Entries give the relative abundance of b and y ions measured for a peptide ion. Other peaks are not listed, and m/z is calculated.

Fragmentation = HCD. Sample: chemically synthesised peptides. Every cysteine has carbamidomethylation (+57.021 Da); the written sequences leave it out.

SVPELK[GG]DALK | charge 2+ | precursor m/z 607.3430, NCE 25
187.108 4 b2
514.293 100 y8²⁺
688.399 1 y5
801.483 2 y6
930.525 1 y7
1027.578 13 y8

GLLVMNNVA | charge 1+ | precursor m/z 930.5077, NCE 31
171.113 9 b2
284.197 100 b3
383.265 44 b4
514.306 8 b5
628.349 4 b6
742.392 11 b7
841.460 13 b8

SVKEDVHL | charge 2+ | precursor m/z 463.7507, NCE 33
132.102 5 y1
187.108 25 b2
269.161 100 y2
315.203 2 b3
368.229 36 y3
370.701 49 y6²⁺
398.203 11 b7²⁺
420.235 9 y7²⁺
444.245 19 b4
483.256 19 y4
559.272 28 b5
612.299 52 y5
658.341 25 b6
740.394 91 y6
795.400 3 b7
839.462 2 y7

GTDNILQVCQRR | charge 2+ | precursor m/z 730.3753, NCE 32
175.119 20 y1
388.146 13 b4
501.230 13 b5
593.827 100 y9²⁺
651.341 7 y10²⁺

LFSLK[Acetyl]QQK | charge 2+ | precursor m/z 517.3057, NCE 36
147.113 11 y1
261.160 23 b2
275.171 11 y2
348.192 4 b3
403.230 14 y3
573.336 36 y4
686.420 19 y5
773.452 100 y6
920.520 22 y7

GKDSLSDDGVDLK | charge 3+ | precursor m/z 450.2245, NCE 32
147.113 56 y1
186.124 21 b2
260.197 100 y2
266.160 2 y5²⁺
294.653 9 b6²⁺
301.151 18 b3
352.167 3 b7²⁺
375.224 76 y3
388.183 32 b4
474.292 20 y4
501.267 28 b5
531.314 93 y5
588.299 8 b6
646.341 79 y6
703.326 11 b7
761.368 47 y7
848.400 23 y8

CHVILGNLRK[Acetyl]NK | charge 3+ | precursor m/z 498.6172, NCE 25
147.113 6 y1
298.097 35 b2
397.165 14 b3
436.259 6 y7²⁺
492.801 14 y8²⁺
510.249 8 b4
549.343 43 y9²⁺
598.877 100 y10²⁺
617.348 2 b10²⁺
667.407 6 y11²⁺
674.369 8 b11²⁺
794.398 3 b7

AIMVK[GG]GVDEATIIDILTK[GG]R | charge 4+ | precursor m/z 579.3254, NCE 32
175.119 12 y1
185.128 40 b2
316.169 15 b3
316.198 4 y4²⁺
329.191 1 b5²⁺
372.740 3 y5²⁺
415.237 5 b4
417.257 15 y2
430.253 3 y6²⁺
486.795 8 y7²⁺
501.279 3 y12³⁺
518.305 90 y3
543.338 3 y8²⁺
564.790 2 b10²⁺
593.861 3 y9²⁺
615.313 3 b11²⁺
631.389 88 y4
657.375 4 b5
744.473 37 y5
829.460 2 y14²⁺
859.500 100 y6
928.492 7 b8
950.529 3 y15²⁺
972.584 57 y7
1085.668 9 y8
1128.572 2 b10
1186.715 6 y9
1229.620 5 b11

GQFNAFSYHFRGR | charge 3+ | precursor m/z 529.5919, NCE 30
175.119 2 y1
186.087 30 b2
232.140 2 y2
333.156 5 b3
336.688 2 y5²⁺
418.220 3 y6²⁺
461.736 15 y7²⁺
518.236 3 b5
535.270 32 y8²⁺
570.789 32 y9²⁺
627.810 50 y10²⁺
701.344 100 y11²⁺
706.828 2 b12²⁺

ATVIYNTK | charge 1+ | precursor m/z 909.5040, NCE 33
147.113 7 y1
173.092 11 b2
248.160 33 y2
272.160 52 b3
362.203 70 y3
385.245 59 b4
525.267 100 y4
548.308 9 b5
638.351 37 y5
662.351 4 b6
737.419 9 y6
763.398 4 b7
838.467 2 y7

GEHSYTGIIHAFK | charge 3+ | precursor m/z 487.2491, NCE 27
147.113 24 y1
187.071 11 b2
251.642 44 y4²⁺
294.181 19 y2
308.184 49 y5²⁺
324.130 31 b3
364.726 11 y6²⁺
365.218 46 y3
366.651 8 b7²⁺
393.237 16 y7²⁺
411.162 13 b4
423.193 6 b8²⁺
443.761 16 y8²⁺
502.277 100 y4
525.293 11 y9²⁺
548.265 23 b10²⁺
568.809 28 y10²⁺
574.226 7 b5
583.783 32 b11²⁺
615.361 96 y5
637.338 34 y11²⁺
657.317 11 b12²⁺
675.273 10 b6
728.445 10 y6
732.295 72 b7
785.467 31 y7
845.379 54 b8
886.515 14 y8
958.463 17 b9
1049.578 2 y9
1136.610 2 y10

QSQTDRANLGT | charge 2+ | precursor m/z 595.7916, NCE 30
120.066 77 y1
177.087 100 y2
216.098 38 b2
290.171 11 y3
344.156 23 b3
451.210 55 b8²⁺
507.752 20 b9²⁺
536.263 21 b10²⁺
631.352 25 y6
746.379 32 y7
847.427 100 y8
901.412 55 b8
975.485 75 y9
1062.517 48 y10
1071.518 14 b10